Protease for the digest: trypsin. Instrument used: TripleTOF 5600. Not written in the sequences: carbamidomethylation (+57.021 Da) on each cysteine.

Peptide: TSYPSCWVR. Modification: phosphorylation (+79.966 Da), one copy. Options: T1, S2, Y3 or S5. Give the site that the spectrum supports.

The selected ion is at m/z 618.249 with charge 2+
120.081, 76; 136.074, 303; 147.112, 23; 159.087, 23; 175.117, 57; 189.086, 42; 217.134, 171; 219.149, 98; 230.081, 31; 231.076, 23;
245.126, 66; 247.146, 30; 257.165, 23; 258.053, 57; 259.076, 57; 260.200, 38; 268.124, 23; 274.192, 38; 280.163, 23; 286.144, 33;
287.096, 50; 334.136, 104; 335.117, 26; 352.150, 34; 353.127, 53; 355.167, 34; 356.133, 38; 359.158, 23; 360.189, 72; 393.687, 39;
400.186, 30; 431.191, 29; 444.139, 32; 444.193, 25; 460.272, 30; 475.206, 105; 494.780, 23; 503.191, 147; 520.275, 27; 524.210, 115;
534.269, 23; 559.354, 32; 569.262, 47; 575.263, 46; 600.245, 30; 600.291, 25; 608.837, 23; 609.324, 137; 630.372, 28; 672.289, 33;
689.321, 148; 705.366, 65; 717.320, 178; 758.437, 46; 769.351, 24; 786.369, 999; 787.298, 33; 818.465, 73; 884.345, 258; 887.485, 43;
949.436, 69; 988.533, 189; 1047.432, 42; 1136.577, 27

Site = S5; peptide = TSYPS[Phospho]CWVR. Take b(3) at 352.150, y(5) at 787.298 and y(6) at 884.345: this evidence fits S5 and not Y3. Fits S5, not S2: y(7) 2+ at 524.210, y(6) at 884.345 and y(7) at 1047.432. The signal assigned to y(7) 2+ at 524.210, y(6) at 884.345 and y(7) at 1047.432 is compatible with S5 and not with T1.

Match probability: 0.99
Annotated peaks: imm Y 136.074, y(1) 175.117, b(2) 189.086, y(2)-NH3 257.165, y(2) 274.192, b(3)-H2O 334.136, b(3) 352.150, y(6)-H3PO4 2+ 393.687, b(4)-H2O 431.191, y(3) 460.272, y(7) 2+ 524.210, precursor-H3PO4 2+ 569.262, y(5)-H3PO4 689.321, y(6)-H3PO4 786.369, y(5) 787.298, y(6) 884.345, y(7)-H3PO4 949.436, y(7) 1047.432